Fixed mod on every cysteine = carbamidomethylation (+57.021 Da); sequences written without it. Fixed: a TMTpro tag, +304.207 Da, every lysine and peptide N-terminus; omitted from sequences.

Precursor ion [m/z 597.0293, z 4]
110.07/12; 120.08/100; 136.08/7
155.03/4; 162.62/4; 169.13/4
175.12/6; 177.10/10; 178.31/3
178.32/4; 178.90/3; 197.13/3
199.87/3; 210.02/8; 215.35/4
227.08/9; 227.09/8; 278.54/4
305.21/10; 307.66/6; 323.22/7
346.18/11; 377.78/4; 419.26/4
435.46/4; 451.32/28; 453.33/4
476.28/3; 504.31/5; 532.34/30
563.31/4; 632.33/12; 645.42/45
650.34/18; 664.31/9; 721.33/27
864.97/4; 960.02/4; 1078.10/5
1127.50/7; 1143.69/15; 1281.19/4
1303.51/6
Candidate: GGGSSFGGGSGFSGGGFGGGGFGGGR (confidence 0.90)
Chemical formula: C96[13C]7H146N30[15N]2O34; Matched intensity: 43%; Backbone bonds with an ion: 8 of 25; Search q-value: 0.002; Source protein: Keratin, type II cytoskeletal 2 epidermal (KRT2, P35908); Location: 97-122; Peptide ends: one end was not made by the enzyme
Peak assignments:
120.08 → F immonium
175.12 → y1
305.21 → tag ion
346.18 → y4
419.26 → b2
476.28 → b3
563.31 → b4
632.33 → b5-H2O
650.34 → b5
664.31 → y8
721.33 → y9

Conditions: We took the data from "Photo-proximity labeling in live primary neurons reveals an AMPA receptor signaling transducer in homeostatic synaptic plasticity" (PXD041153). The specimen is from Rattus norvegicus. Experimental condition: material: primary neurons. Digest: trypsin. Acquisition instrument: Orbitrap Exploris 480. Fragment peaks have been charge-reduced to 1+ wherever their charge could be determined.